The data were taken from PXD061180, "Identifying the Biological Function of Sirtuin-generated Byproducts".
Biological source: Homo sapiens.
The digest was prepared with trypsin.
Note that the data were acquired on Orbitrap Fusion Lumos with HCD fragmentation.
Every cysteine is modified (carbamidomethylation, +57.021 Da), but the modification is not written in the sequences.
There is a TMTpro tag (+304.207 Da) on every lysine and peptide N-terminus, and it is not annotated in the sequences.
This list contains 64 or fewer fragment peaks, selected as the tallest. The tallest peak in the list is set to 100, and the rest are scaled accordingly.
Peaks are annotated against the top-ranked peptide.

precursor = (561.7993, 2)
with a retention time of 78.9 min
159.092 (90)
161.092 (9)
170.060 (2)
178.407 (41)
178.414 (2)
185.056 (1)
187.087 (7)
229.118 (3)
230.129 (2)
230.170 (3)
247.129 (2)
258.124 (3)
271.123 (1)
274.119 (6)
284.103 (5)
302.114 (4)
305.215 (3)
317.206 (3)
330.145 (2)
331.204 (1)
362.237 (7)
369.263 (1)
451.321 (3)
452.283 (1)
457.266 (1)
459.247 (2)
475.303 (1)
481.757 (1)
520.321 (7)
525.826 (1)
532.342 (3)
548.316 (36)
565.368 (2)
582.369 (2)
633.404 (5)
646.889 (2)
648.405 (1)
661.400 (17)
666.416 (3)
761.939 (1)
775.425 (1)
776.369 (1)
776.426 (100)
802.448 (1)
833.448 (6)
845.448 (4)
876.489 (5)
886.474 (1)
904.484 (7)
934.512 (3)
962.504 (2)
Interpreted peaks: imm(W) 159.092 | y(2) 161.092 | int(ID) 229.118 | int(WA-CO) 230.129 | int(WA) 258.124 | int(DW-CO) 274.119 | int(DW) 302.114 | intact tag 305.215 | b(1) 362.237 | a(2) 520.321 | b(2) 548.316 | a(3) 633.404 | b(3) 661.400 | b(4) 776.426 | a(5) 934.512 | b(5) 962.504
Possible identities:
1. GWIDWAA | 0.90
Chemical formula: C48[13C]7H76N10[15N]2O13
Mass error: +0.9 ppm
Explained intensity: 71%
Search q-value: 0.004
Measured neutral mass: 1121.584 Da
Order not shown by the fragments: none